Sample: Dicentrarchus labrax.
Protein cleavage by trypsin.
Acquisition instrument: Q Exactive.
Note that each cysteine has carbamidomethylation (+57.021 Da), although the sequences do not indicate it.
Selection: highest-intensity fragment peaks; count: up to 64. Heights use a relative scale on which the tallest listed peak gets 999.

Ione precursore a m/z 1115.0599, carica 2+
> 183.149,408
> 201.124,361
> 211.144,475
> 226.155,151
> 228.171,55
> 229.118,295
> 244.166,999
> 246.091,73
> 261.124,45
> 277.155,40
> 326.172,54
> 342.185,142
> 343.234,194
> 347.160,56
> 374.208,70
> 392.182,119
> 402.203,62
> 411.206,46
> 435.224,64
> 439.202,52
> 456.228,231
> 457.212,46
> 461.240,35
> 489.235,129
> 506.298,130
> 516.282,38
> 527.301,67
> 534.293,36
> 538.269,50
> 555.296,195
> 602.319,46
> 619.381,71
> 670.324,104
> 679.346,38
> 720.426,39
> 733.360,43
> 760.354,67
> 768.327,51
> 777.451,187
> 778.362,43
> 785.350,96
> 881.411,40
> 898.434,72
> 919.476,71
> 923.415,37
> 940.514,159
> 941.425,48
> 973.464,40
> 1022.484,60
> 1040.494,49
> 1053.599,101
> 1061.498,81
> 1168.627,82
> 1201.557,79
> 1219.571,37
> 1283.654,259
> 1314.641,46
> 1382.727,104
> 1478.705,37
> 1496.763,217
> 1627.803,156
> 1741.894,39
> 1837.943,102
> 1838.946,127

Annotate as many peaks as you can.
244.166 -> y2 +PK, 343.234 -> y3 +V, 506.298 -> y4 +Y, 619.381 -> y5 +L, 720.426 -> y6 +T, 777.451 -> y7 +G, 940.514 -> y8 +Y, 1053.599 -> y9 +L, 527.301 -> y9^2, 1168.627 -> y10 +D, 1283.654 -> y11 +D, 1382.727 -> y12 +V, 1496.763 -> y13 +N, 1627.803 -> y14 +M, 1837.943 -> y16 +PL, 919.476 -> y16^2, 229.118 -> b2 +DL, 392.182 -> b3 +Y, 489.235 -> b4 +P, 602.319 -> b5 +L, 733.360 -> b6 +M, 1061.498 -> b9 +NVD, 226.155 -> y2-18, 201.124 -> a2, 461.240 -> a4, 183.149 -> internal-PL-28, 211.144 -> internal-PL, 246.091 -> internal-MN, 261.124 -> internal-YP, 277.155 -> internal-LY, 342.185 -> internal-PLM, 374.208 -> internal-LYP, 435.224 -> internal-LYGT, 456.228 -> internal-PLMN, 555.296 -> internal-PLMNV, 670.324 -> internal-PLMNVD, 1838.946 -> y16 isotope

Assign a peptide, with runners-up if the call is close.
DLYPLMNVDDLYGTLYVPK [99%]

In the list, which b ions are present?
b2, b3, b4, b5, b6 and b9.

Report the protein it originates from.
Sarcosine dehydrogenase, mitochondrial (sardh, A0A8C4NZ72), residues 186 to 204.

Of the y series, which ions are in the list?
y2, y3, y4, y5, y6, y7, y8, y9, y10, y11, y12, y13, y14 and y16.

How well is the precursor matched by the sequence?
The m/z should be 1115.0610 in theory, so the error is -1.0 ppm.